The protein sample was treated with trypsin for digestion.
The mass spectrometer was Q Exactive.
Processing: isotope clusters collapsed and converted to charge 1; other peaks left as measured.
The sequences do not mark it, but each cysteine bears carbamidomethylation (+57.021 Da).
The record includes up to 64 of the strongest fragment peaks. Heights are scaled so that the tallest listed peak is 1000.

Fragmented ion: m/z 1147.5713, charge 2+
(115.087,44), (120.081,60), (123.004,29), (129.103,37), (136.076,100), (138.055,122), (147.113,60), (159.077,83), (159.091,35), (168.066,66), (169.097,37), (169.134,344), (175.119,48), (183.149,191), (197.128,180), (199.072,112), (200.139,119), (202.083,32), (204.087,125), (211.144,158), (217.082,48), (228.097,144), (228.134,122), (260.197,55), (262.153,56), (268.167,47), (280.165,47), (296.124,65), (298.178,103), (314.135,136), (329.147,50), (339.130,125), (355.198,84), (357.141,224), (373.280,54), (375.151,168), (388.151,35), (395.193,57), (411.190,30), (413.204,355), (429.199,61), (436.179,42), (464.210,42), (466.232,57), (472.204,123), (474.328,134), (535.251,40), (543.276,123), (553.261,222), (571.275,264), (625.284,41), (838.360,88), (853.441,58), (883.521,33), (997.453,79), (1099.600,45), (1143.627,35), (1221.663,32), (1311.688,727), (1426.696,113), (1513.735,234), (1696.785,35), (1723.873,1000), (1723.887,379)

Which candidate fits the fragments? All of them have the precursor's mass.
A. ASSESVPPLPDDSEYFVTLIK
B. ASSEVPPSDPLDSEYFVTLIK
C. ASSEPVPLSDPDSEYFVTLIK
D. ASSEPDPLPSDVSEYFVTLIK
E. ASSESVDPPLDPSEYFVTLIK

Option: C; peptide: ASSEPVPLSDPDSEYFVTLIK.

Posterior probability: 99%
Peak labels: 120.081 -> imm. F, 129.103 -> y1-18, 136.076 -> imm. Y, 147.113 -> y1, 159.077 -> b2, 169.134 -> internal-PV-28, 183.149 -> internal-PL-28, 197.128 -> internal-PV, 199.072 -> internal-SE-18, 211.144 -> internal-PL, 217.082 -> internal-SE, 228.097 -> b3-18, 260.197 -> y2, 280.165 -> internal-PLS-18, 296.124 -> internal-SEP-18, 298.178 -> internal-PLS, 314.135 -> internal-SEP, 357.141 -> b4-18, 373.280 -> y3, 375.151 -> b4, 413.204 -> internal-SEPV, 472.204 -> b5, 474.328 -> y4, 543.276 -> a6, 553.261 -> b6-18, 571.275 -> b6, 625.284 -> internal-PLSDPD, 853.441 -> y15-18^2, 883.521 -> y7, 1099.600 -> y9, 1311.688 -> y11, 1426.696 -> y12, 1513.735 -> y13, 1723.873 -> y15